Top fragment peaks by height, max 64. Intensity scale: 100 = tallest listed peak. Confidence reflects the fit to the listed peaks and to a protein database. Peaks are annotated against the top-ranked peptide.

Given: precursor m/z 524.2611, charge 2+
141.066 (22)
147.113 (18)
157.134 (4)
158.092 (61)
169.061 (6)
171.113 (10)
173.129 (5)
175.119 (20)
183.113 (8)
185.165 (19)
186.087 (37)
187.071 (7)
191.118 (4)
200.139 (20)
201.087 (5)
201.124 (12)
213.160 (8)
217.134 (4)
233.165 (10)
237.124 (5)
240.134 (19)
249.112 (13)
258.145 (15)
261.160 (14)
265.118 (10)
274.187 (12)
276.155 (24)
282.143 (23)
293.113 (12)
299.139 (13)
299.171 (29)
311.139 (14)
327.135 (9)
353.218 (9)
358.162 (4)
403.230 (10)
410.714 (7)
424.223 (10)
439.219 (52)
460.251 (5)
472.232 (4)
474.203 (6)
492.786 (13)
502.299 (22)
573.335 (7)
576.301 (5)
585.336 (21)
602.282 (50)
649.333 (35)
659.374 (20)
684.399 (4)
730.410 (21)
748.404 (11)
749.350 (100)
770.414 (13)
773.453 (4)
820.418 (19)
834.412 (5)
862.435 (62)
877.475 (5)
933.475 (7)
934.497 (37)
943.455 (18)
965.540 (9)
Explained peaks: {"147.113": "y1 +K", "276.155": "y2 +E", "439.219": "y3 +Y", "602.282": "y4 +Y", "749.350": "y5 +F", "862.435": "y6 +L", "933.475": "y7 +A", "186.087": "b2 +NA", "299.171": "b3 +L", "258.145": "y2-H2O", "169.061": "b2-NH3", "282.143": "b3-NH3", "158.092": "a2", "233.165": "int LF-CO", "261.160": "int LF", "265.118": "int YE-CO", "293.113": "int YE", "299.139": "int YY-CO", "311.139": "int FY", "327.135": "int YY", "424.223": "int LFY", "474.203": "int FYY"}
Peptide: NALFYYEK [99%]
Mods: none
Mass error: +0.3 ppm
Matched intensity: 54%
Bond coverage: 7 of 7
Taxon: Mus musculus

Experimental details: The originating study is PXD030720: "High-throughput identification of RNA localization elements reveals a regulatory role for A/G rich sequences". The origin of the sample is Mus musculus. Experimental condition: material: RNA pull-down eluate from differentiated neuronal cell lysate; extract: desthiobiotinylated RNA affinity purification. Digestion protease: trypsin. Instrument: Q Exactive HF. These are deconvoluted peaks, so an ion of higher charge, the precursor included, can appear at its 1+ m/z.